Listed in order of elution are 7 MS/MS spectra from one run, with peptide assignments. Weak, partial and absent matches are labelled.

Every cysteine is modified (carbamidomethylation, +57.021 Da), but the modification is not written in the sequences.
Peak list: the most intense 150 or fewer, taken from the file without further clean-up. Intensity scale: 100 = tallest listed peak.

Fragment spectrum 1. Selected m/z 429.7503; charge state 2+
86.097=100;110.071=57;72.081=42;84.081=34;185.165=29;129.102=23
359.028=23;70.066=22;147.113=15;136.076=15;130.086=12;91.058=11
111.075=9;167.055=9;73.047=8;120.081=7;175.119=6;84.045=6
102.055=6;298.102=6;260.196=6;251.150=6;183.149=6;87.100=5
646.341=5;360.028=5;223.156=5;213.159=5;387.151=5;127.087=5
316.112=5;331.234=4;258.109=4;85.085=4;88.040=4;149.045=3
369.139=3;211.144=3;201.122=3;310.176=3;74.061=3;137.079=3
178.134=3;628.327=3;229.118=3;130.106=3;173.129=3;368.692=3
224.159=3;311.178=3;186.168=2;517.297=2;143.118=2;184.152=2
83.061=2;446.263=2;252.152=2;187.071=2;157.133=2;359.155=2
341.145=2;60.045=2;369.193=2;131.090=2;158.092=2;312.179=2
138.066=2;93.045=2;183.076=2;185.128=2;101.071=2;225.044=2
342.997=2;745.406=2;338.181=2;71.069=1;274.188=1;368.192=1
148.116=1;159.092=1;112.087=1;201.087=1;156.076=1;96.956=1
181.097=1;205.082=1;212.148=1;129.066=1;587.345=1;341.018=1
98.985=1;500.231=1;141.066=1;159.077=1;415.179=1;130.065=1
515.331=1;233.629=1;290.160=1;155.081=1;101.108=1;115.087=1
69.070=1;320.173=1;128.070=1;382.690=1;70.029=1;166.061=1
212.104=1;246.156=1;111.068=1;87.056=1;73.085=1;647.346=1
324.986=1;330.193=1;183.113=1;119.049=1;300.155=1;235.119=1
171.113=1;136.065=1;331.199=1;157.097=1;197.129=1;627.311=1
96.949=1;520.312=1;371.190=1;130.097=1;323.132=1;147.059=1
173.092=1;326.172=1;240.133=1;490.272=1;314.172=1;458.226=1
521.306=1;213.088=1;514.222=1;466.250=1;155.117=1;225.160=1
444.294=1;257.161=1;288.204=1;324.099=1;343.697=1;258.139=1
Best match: LVEADALK - almost certain, 99%
Fragment matches:
- 72.08: immonium V
- 73.09: immonium V iso1
- 84.05: immonium E-H2O
- 84.08: immonium K-NH3
- 85.09: immonium K-NH3 iso1
- 86.10: immonium L/I
- 87.10: immonium L/I iso1
- 88.04: immonium D
- 101.11: immonium K
- 102.06: immonium E
- 129.10: y_1-H2O
- 130.09: y_1-NH3
- 131.09: y_1-NH3 iso1
- 147.11: y_1
- 148.12: y_1 iso1
- 185.17: a_2
- 186.17: a_2 iso1
- 213.16: b_2
- 258.11: internal-ADA
- 260.20: y_2
- 298.10: internal-EAD-H2O
- 300.16: internal-VEA
- 316.11: internal-EAD
- 331.23: y_3
- 371.19: internal-ADAL
- 387.15: internal-EADA
- 415.18: internal-VEAD
- 446.26: y_4
- 517.30: y_5
- 628.33: y_6-H2O
- 646.34: y_6
- 647.35: y_6 iso1
- 745.41: y_7

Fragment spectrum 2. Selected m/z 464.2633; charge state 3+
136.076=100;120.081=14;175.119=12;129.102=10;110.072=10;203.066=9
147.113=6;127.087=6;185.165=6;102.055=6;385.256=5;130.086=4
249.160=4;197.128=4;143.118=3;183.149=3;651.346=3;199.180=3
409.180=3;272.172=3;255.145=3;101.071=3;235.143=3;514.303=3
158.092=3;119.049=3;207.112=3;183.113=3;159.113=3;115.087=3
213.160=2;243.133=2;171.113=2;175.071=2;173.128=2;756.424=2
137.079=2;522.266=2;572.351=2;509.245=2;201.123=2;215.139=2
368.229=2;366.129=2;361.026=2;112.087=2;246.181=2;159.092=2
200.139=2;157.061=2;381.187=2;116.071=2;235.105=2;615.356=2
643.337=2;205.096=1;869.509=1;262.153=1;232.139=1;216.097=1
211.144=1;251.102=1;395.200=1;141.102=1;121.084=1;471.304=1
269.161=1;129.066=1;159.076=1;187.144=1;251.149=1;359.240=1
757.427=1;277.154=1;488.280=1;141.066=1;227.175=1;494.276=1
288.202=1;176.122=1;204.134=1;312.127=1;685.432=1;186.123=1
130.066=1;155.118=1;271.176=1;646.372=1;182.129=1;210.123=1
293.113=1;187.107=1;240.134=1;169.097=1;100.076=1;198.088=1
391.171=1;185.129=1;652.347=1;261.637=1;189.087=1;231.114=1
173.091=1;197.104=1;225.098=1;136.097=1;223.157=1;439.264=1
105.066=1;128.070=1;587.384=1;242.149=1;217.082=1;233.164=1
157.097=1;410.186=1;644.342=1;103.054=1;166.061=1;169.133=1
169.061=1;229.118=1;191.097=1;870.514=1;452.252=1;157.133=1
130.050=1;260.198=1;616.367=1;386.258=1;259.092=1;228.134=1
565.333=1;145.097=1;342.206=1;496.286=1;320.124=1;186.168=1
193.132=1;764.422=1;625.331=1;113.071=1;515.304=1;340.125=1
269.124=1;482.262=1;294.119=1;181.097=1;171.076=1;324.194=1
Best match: HSSPLLLEEPIR - more likely than not, 65%; PSSHLLLEEPIR - less likely, 35%
Different peptides fit this precursor.
Fragment matches (top candidate):
- 102.06: immonium E
- 110.07: immonium H
- 112.09: immonium R-NH3
- 158.09: y_1-NH3
- 175.12: y_1
- 176.12: y_1 iso1
- 193.13: y_3²⁺
- 197.10: a_2
- 205.10: b_4²⁺
- 225.10: b_2
- 261.64: b_5²⁺
- 271.18: y_2-NH3
- 288.20: y_2
- 312.13: b_3
- 368.23: y_3-NH3
- 381.19: a_4
- 385.26: y_3
- 386.26: y_3 iso1
- 391.17: b_4-H2O
- 409.18: b_4
- 410.19: b_4 iso1
- 496.29: y_4-H2O
- 514.30: y_4
- 515.30: y_4 iso1
- 522.27: b_5
- 625.33: y_5-H2O
- 643.34: y_5
- 644.34: y_5 iso1
- 756.42: y_6
- 757.43: y_6 iso1
- 869.51: y_7
- 870.51: y_7 iso1

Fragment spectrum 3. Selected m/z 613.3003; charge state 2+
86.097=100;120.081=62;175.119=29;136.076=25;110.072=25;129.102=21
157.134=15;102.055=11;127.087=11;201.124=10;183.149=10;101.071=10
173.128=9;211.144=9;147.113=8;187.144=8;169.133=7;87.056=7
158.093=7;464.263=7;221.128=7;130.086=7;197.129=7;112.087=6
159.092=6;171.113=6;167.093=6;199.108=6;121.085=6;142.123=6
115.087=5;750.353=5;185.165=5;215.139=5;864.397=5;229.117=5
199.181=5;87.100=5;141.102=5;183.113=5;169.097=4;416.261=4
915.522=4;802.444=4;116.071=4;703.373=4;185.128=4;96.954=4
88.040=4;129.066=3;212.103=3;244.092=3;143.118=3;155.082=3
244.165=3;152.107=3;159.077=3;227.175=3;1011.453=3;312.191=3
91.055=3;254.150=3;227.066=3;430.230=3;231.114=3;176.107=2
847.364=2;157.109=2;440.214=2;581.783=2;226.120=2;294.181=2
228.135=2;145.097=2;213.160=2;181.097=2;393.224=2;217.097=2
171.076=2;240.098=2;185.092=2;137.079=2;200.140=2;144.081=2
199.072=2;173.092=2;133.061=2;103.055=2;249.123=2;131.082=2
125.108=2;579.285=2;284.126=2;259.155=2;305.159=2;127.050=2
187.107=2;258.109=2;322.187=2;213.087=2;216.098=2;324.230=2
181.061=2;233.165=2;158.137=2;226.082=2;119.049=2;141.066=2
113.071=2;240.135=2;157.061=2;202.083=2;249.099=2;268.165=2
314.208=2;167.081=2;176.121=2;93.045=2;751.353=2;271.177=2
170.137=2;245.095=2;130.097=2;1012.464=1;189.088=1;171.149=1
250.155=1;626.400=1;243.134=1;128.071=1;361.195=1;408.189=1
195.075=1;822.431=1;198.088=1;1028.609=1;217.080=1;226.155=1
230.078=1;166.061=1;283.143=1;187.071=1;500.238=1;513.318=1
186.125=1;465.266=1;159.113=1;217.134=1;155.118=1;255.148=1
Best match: LTFNGNDAAFR - almost certain, 99%
Fragment matches:
- 86.10: immonium L/I
- 87.06: immonium N
- 87.10: immonium L/I iso1
- 88.04: immonium D
- 112.09: immonium R-NH3
- 120.08: immonium F
- 121.09: immonium F iso1
- 157.11: y_1-H2O
- 158.09: y_1-NH3
- 175.12: y_1
- 176.12: y_1 iso1
- 187.14: a_2
- 197.13: b_2-H2O
- 215.14: b_2
- 258.11: internal-DAA
- 305.16: y_2-NH3
- 322.19: y_2
- 393.22: y_3
- 464.26: y_4
- 465.27: y_4 iso1
- 579.29: y_5
- 750.35: y_7
- 751.35: y_7 iso1
- 847.36: y_8-NH3
- 864.40: y_8

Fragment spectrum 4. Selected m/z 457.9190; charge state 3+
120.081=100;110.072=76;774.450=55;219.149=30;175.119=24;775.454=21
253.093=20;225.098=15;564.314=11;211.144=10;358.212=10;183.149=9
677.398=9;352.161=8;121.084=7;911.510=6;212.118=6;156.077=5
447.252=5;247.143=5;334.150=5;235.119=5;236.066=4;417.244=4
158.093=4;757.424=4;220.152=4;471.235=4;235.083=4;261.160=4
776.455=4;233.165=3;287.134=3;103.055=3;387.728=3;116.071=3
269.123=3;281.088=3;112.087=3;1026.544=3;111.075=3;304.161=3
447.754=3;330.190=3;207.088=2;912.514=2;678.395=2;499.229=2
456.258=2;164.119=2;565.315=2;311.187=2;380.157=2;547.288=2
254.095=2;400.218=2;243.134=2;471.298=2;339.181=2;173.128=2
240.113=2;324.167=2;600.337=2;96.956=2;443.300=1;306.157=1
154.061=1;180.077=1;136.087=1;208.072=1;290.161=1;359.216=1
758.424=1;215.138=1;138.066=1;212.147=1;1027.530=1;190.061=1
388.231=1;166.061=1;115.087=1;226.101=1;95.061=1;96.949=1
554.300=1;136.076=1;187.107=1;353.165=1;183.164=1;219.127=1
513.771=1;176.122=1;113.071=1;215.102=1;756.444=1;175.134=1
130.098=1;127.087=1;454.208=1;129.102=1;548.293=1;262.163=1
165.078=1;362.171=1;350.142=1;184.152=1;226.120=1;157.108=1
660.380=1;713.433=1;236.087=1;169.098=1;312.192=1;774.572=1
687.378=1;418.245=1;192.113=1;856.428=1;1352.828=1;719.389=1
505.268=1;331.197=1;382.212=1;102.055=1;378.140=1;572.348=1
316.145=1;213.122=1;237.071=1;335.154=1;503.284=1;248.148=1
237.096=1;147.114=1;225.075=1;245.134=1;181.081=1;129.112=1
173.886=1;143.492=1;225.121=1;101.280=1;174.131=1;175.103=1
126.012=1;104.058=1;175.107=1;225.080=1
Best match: VFVDHPLFLER - almost certain, 99%
Fragment matches:
- 102.06: immonium E
- 110.07: immonium H
- 111.08: immonium H iso1
- 112.09: immonium R-NH3
- 120.08: immonium F
- 121.08: immonium F iso1
- 129.11: immonium R
- 157.11: y_1-H2O
- 158.09: y_1-NH3
- 175.12: y_1
- 176.12: y_1 iso1
- 183.15: internal-PL-CO
- 184.15: internal-PL-CO iso1
- 187.11: internal-VD-CO
- 211.14: internal-PL
- 212.15: internal-PL iso1
- 215.10: internal-VD
- 215.14: internal-LE-CO
- 219.15: a_2
- 220.15: a_2 iso1
- 225.10: internal-DH-CO
- 226.10: internal-DH-CO iso1
- 233.17: internal-LF-CO
- 235.12: internal-HP
- 243.13: internal-LE
- 247.14: b_2
- 248.15: b_2 iso1
- 253.09: internal-DH
- 254.10: internal-DH iso1
- 261.16: internal-LF
- 262.16: internal-LF iso1
- 287.13: y_2-NH3
- 304.16: y_2
- 352.16: internal-VDH
- 353.17: internal-VDH iso1
- 358.21: internal-PLF
- 359.22: internal-PLF iso1
- 362.17: internal-FVD
- 387.73: y_6²⁺
- 388.23: y_6²⁺ iso1
- 400.22: y_3-NH3
- 417.24: y_3
- 418.25: y_3 iso1
- 447.25: y_7-H2O²⁺
- 447.75: y_7-H2O²⁺ iso1
- 456.26: y_7²⁺
- 471.30: internal-PLFL
- 499.23: internal-FVDH
- 503.28: internal-LFLE
- 513.77: y_8²⁺
- 547.29: y_4-NH3
- 548.29: y_4-NH3 iso1
- 554.30: y_9-H2O²⁺
- 564.31: y_4
- 565.32: y_4 iso1
- 600.34: internal-PLFLE
- 677.40: y_5
- 678.40: y_5 iso1
- 756.44: y_6-H2O
- 757.42: y_6-NH3
- 758.42: y_6-NH3 iso1
- 774.45: y_6
- 775.45: y_6 iso1
- 776.46: y_6 iso2
- 911.51: y_7
- 912.51: y_7 iso1
- 1026.54: y_8

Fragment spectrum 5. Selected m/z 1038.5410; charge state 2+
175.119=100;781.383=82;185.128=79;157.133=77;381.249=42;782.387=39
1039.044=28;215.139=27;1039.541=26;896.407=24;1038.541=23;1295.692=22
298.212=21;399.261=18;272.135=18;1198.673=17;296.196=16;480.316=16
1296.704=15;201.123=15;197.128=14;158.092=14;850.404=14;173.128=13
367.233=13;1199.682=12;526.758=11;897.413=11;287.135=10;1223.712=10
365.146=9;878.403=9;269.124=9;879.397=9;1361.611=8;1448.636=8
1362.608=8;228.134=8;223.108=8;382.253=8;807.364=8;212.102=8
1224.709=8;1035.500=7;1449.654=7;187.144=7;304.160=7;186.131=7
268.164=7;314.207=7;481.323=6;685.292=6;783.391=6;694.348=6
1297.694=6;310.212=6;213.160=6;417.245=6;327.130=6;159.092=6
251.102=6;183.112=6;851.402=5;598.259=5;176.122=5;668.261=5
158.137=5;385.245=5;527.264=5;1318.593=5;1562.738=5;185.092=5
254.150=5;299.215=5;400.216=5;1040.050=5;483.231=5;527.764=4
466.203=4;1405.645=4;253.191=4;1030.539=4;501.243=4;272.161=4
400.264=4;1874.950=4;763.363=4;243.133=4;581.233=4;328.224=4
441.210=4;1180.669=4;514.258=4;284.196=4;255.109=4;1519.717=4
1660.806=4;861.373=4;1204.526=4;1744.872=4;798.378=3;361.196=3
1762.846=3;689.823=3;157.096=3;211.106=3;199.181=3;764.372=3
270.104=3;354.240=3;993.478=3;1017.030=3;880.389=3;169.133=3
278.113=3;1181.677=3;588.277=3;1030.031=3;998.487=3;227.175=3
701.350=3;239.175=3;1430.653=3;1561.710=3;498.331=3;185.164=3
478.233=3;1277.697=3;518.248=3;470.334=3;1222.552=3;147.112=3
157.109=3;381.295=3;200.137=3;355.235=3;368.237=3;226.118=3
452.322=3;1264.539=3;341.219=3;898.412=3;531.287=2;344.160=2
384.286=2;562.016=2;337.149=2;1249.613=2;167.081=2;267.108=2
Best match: AILTVLSPNDRNSYDLER - almost certain, 99%
Fragment matches:
- 157.10: internal-SP-CO
- 157.11: y_1-H2O
- 157.13: a_2
- 158.09: y_1-NH3
- 158.14: a_2 iso1
- 167.08: internal-SP-H2O
- 173.13: internal-TV-CO
- 175.12: y_1
- 176.12: y_1 iso1
- 183.11: internal-TV-H2O
- 185.09: internal-SP
- 185.13: b_2
- 185.16: internal-VL-CO
- 186.13: b_2 iso1
- 187.14: internal-LT-CO
- 197.13: internal-LT-H2O
- 199.18: internal-IL-CO
- 201.12: internal-TV
- 212.10: internal-PN
- 213.16: internal-VL
- 215.14: internal-LT
- 223.11: internal-SY-CO
- 227.18: internal-IL
- 243.13: internal-LE
- 251.10: internal-SY
- 272.14: internal-DR
- 287.14: y_2-NH3
- 296.20: internal-LTV-H2O
- 298.21: b_3
- 299.22: b_3 iso1
- 304.16: y_2
- 310.21: internal-ILT-H2O
- 314.21: internal-LTV
- 327.13: internal-PND
- 328.22: internal-ILT
- 365.15: internal-NSY
- 381.25: b_4-H2O
- 382.25: b_4-H2O iso1
- 399.26: b_4
- 400.22: y_3-NH3
- 400.26: b_4 iso1
- 417.25: y_3
- 470.33: a_5
- 480.32: b_5-H2O
- 481.32: b_5-H2O iso1
- 483.23: internal-PNDR
- 498.33: b_5
- 514.26: y_4-H2O
- 689.82: y_11²⁺
- 878.40: y_7-H2O
- 896.41: y_7
- 897.41: y_7 iso1
- 898.41: y_7 iso2
- 1030.03: parent-NH3²⁺
- 1030.54: parent-NH3²⁺ iso1
- 1035.50: y_8-NH3
- 1038.54: parent²⁺
- 1039.04: parent²⁺ iso1
- 1039.54: parent²⁺ iso2
- 1040.05: parent²⁺ iso3
- 1180.67: b_11
- 1181.68: b_11 iso1
- 1264.54: y_10-NH3
- 1277.70: b_12-NH3
- 1361.61: y_11-NH3
- 1362.61: y_11-NH3 iso1
- 1448.64: y_12-NH3
- 1561.71: y_13-NH3
- 1660.81: y_14-NH3
- 1874.95: y_16-NH3

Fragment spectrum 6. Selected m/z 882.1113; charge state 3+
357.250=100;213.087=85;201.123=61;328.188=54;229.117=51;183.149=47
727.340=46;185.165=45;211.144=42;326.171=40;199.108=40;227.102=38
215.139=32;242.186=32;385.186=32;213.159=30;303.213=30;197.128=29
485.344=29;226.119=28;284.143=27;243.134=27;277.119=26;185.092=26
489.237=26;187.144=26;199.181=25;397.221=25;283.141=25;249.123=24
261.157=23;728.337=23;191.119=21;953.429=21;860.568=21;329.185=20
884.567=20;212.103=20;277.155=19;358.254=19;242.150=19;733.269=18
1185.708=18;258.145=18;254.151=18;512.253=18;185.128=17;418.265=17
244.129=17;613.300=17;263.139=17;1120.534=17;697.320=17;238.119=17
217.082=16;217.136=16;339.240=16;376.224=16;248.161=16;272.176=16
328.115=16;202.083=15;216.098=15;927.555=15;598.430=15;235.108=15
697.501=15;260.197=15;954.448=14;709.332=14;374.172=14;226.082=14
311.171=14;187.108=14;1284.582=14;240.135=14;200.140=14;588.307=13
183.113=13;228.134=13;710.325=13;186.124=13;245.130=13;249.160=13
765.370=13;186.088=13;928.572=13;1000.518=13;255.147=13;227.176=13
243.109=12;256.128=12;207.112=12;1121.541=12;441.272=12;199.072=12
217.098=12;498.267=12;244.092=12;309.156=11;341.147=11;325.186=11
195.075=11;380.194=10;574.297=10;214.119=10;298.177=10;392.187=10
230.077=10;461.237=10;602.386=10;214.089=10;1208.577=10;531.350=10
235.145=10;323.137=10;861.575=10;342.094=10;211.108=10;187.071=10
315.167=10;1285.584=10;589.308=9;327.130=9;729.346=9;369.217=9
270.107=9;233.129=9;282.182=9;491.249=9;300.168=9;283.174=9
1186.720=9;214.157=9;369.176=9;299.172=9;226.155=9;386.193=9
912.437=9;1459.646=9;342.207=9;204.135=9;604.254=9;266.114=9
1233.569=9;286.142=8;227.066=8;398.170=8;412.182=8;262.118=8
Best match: TPWLDNPEFEDDPDLYVLKPIK - about even, 50%; TPWIDNPEFEDDPDLYVLKPIK - about even, 50%
Leucine and isoleucine cannot be told apart here.
Fragment matches (top candidate):
- 199.11: b_2
- 242.19: y_2-H2O
- 260.20: y_2
- 339.24: y_3-H2O
- 357.25: y_3
- 358.25: y_3 iso1
- 385.19: b_3
- 386.19: b_3 iso1
- 485.34: y_4
- 498.27: b_4
- 598.43: y_5
- 613.30: b_5
- 697.50: y_6
- 709.33: b_6-H2O
- 710.33: b_6-NH3
- 727.34: b_6
- 728.34: b_6 iso1
- 729.35: b_6 iso2
- 860.57: y_7
- 861.58: y_7 iso1
- 953.43: b_8
- 1185.71: y_10
- 1186.72: y_10 iso1

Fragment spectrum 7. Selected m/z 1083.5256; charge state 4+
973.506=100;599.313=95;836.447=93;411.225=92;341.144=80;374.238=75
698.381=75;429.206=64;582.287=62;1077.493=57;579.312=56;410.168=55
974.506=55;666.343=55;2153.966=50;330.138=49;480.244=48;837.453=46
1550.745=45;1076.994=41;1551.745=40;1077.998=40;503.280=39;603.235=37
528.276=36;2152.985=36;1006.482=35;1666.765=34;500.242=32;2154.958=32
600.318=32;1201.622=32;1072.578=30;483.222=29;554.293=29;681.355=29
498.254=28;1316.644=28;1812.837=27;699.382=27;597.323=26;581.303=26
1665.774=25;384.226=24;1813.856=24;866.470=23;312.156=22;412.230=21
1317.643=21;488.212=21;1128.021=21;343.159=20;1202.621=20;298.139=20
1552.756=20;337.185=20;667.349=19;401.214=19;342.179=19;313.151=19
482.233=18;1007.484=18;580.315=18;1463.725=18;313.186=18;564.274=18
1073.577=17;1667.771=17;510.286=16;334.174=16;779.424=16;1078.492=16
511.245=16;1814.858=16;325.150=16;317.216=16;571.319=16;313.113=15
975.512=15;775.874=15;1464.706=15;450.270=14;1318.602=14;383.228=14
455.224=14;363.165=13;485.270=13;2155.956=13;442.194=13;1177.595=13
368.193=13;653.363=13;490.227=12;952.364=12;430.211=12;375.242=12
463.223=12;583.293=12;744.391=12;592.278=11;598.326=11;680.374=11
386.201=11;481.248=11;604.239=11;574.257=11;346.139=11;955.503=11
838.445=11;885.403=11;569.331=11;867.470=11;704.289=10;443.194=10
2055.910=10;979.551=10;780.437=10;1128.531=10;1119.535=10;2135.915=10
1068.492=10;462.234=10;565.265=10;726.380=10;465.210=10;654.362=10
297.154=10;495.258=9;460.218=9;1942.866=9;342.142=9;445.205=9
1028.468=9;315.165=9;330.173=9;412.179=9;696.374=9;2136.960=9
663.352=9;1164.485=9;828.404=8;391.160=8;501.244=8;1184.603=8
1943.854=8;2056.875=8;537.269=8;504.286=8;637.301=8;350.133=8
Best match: AVSQNVVPALESVFFDLNFTPNEFDSFDEVHGLYEGGIK - almost certain, 99%
Fragment matches:
- 297.15: internal-VSQ-H2O
- 313.15: internal-TPN
- 313.19: internal-NVV
- 315.17: internal-VSQ
- 317.22: y_3
- 330.14: internal-SQN
- 334.17: internal-SVF
- 341.14: internal-PNE
- 343.16: internal-DLN
- 350.13: internal-FDS
- 363.17: internal-NFT
- 368.19: b_4-H2O
- 374.24: y_4
- 375.24: y_4 iso1
- 386.20: b_4
- 391.16: internal-NEF
- 401.21: y_11³⁺
- 410.17: internal-FFD
- 411.23: internal-PALE
- 412.23: internal-PALE iso1
- 429.21: internal-VSQN
- 430.21: internal-VSQN iso1
- 442.19: internal-TPNE
- 460.22: internal-NFTP
- 482.23: b_5-H2O
- 483.22: b_5-NH3
- 485.27: y_5-H2O
- 488.21: internal-PNEF
- 490.23: internal-FDLN
- 498.25: internal-PALES
- 500.24: b_5
- 501.24: b_5 iso1
- 503.28: y_5
- 504.29: y_5 iso1
- 528.28: y_10-NH3²⁺
- 571.32: a_6
- 581.30: b_6-H2O
- 582.29: b_6-NH3
- 583.29: b_6-NH3 iso1
- 597.32: internal-PALESV
- 598.33: internal-PALESV iso1
- 599.31: b_6
- 600.32: b_6 iso1
- 603.24: internal-PNEFD
- 604.24: internal-PNEFD iso1
- 666.34: y_6
- 667.35: y_6 iso1
- 680.37: b_7-H2O
- 681.36: b_7-NH3
- 698.38: b_7
- 699.38: b_7 iso1
- 775.87: y_14²⁺
- 779.42: y_7
- 836.45: y_8
- 837.45: y_8 iso1
- 866.47: b_9
- 867.47: b_9 iso1
- 955.50: y_9-H2O
- 973.51: y_9
- 974.51: y_9 iso1
- 975.51: y_9 iso2
- 979.55: b_10
- 1028.47: y_18²⁺
- 1068.49: y_19-NH3²⁺
- 1072.58: y_10
- 1073.58: y_10 iso1
- 1076.99: y_19²⁺
- 1077.49: y_19²⁺ iso1
- 1078.00: y_19²⁺ iso2
- 1078.49: y_19²⁺ iso3
- 1184.60: y_11-NH3
- 1201.62: y_11
- 1202.62: y_11 iso1
- 1316.64: y_12
- 1317.64: y_12 iso1
- 1463.73: y_13
- 1550.75: y_14
- 1551.75: y_14 iso1
- 1552.76: y_14 iso2
- 1665.77: y_15
- 1666.77: y_15 iso1
- 1667.77: y_15 iso2
- 1812.84: y_16
- 2055.91: y_18
- 2152.99: y_19

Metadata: enzyme=trypsin. Peptide fragmentation: HCD.